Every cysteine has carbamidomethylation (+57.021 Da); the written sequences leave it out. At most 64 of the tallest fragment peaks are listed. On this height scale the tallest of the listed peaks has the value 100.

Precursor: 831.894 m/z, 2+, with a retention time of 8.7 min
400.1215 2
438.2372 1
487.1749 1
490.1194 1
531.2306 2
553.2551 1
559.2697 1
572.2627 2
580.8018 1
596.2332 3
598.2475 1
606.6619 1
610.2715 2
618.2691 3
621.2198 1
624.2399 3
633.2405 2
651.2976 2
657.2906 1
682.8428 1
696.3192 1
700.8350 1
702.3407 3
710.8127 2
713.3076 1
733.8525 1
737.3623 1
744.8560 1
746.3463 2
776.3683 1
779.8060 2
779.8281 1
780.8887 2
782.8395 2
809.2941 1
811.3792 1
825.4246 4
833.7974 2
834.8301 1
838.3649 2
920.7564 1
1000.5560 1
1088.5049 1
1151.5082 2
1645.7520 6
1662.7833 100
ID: NADDAHTIPESHLSR [0.90]
Mods: none
Chemical formula: C68H107N23O26
Share of listed intensity explained: 64%
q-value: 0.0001
Protein match: Glycerol uptake/efflux facilitator protein (FPS1, P23900)
Location: 162-176
Taxon: Saccharomyces cerevisiae
Order not fixed by the main ion series: N1-A5, T7-I8, P9-S11, H12-R15
Fragment ions:
b5	487.17
b6	624.24
y7	825.42
b8	838.36
b11	1151.51
parent	1662.78

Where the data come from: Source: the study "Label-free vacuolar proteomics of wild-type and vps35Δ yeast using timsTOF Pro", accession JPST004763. The sample is from Saccharomyces cerevisiae. Recorded for this sample: strain: BY4741; material: isolated vacuoles; genotype: vps35 deletion; time: stationary phase. The peptides come from proteins digested with trypsin. These spectra were measured on timsTOF Pro.